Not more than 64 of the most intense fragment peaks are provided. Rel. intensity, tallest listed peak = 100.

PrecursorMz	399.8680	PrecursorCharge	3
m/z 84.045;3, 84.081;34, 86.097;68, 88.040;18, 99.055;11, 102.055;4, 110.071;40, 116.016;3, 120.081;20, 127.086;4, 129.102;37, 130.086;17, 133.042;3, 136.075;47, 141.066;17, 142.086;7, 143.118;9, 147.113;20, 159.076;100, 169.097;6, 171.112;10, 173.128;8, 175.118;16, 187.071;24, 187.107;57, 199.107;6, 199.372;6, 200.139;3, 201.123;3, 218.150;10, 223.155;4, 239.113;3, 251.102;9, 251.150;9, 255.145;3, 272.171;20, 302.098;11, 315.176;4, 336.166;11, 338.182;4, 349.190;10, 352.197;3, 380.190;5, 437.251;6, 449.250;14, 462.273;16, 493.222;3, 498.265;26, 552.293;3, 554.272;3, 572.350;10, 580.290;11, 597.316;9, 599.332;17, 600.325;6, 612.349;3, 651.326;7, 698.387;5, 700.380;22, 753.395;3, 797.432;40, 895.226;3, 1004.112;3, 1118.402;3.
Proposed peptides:
1. DADVPTHIMAK (99%)
Elemental formula: C51H84N14O17S
Mass error: -3.2 ppm
Observed mass: 1196.582 Da
Residues the ladder does not order: D1-A2
Interpreted peaks: 159.076 [a2], 86.097 [immonium L/I], 797.432 [y7], 110.071 [immonium H], 129.102 [y1-H2O], 84.081 [immonium K-NH3], 187.071 [b2], 700.380 [y6], 147.113 [y1], 88.040 [a1], 130.086 [y1-NH3], 599.332 [y5], 462.273 [y4], 449.250 [internal PTHI], 580.290 [internal PTHIM], 302.098 [b3], 336.166 [internal PTH], 218.150 [y2], 171.112 [internal PT-CO], 349.190 [y3], 251.150 [internal HI], 651.326 [internal PTHIMA], 199.107 [internal PT], 223.155 [internal HI-CO], 239.113 [internal TH], 200.139 [y2-H2O], 352.197 [internal THI], 201.123 [y2-NH3]

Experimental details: The analysed material came from Schistosoma mansoni. Recorded for this sample: material: esophageal fragment of adult worm; time: adult, 45 days after mouse infection. Peptides were produced with trypsin as the protease. The mass spectrometer was Q Exactive HF.